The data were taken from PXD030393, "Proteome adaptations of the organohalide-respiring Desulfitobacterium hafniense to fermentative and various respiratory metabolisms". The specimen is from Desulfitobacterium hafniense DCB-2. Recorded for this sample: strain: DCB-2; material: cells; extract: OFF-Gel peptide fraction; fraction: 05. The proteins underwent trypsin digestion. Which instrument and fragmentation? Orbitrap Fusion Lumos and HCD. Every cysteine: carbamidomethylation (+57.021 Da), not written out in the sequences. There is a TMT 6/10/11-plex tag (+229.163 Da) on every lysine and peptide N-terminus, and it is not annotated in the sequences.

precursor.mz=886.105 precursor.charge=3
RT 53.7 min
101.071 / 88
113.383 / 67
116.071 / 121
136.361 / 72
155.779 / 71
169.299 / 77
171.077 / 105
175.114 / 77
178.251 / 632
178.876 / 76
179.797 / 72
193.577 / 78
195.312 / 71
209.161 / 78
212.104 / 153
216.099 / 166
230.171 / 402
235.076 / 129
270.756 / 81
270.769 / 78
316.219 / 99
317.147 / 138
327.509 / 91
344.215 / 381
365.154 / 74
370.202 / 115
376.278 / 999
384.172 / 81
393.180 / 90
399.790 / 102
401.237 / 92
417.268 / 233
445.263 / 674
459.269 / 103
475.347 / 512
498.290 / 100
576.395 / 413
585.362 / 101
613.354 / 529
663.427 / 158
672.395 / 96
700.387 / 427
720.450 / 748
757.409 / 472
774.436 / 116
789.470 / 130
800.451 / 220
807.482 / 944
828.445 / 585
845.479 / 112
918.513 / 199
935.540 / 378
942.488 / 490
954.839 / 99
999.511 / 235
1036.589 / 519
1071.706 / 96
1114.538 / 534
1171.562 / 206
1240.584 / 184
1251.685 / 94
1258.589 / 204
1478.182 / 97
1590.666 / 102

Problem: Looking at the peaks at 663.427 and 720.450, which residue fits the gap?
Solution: Gap of 57.023 observed, consistent with residue mass 57.021 for glycine (G).

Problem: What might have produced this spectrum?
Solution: NTPASGANGDGSM(ox)SQTQSGSTVK (confident, 99%)

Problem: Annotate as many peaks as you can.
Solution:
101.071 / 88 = imm Q
113.383 / 67 = unknown
116.071 / 121 = unknown
136.361 / 72 = unknown
155.779 / 71 = unknown
169.299 / 77 = unknown
171.077 / 105 = unknown
175.114 / 77 = unknown
178.251 / 632 = unknown
178.876 / 76 = unknown
179.797 / 72 = unknown
193.577 / 78 = unknown
195.312 / 71 = unknown
209.161 / 78 = unknown
212.104 / 153 = unknown
216.099 / 166 = int(SQ)
230.171 / 402 = tag ion
235.076 / 129 = int(SM(ox))
270.756 / 81 = unknown
270.769 / 78 = unknown
316.219 / 99 = a1
317.147 / 138 = int(SQT)
327.509 / 91 = unknown
344.215 / 381 = b1
365.154 / 74 = unknown
370.202 / 115 = unknown
376.278 / 999 = y1
384.172 / 81 = unknown
393.180 / 90 = unknown
399.790 / 102 = unknown
401.237 / 92 = unknown
417.268 / 233 = a2
445.263 / 674 = b2
459.269 / 103 = y7-H2O++
475.347 / 512 = y2
498.290 / 100 = unknown
576.395 / 413 = y3
585.362 / 101 = a4
613.354 / 529 = b4
663.427 / 158 = y4
672.395 / 96 = a5
700.387 / 427 = b5
720.450 / 748 = y5
757.409 / 472 = b6
774.436 / 116 = unknown
789.470 / 130 = y6-H2O
800.451 / 220 = a7
807.482 / 944 = y6
828.445 / 585 = b7
845.479 / 112 = unknown
918.513 / 199 = y7-NH3
935.540 / 378 = y7
942.488 / 490 = b8
954.839 / 99 = unknown
999.511 / 235 = b9
1036.589 / 519 = y8
1071.706 / 96 = unknown
1114.538 / 534 = b10
1171.562 / 206 = b11
1240.584 / 184 = b12-H2O
1251.685 / 94 = y10
1258.589 / 204 = b12
1478.182 / 97 = unknown
1590.666 / 102 = unknown

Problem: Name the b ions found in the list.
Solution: b1, b2, b4, b5, b6, b7, b8, b9, b10, b11 and b12.

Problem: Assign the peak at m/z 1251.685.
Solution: The signal at m/z 1251.685 is annotated y10: the last 10 residues (SQTQSGSTVK), charge 1+.

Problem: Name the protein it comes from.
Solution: Protease 1 (P15636, Achromobacter lyticus), residues 289 to 311.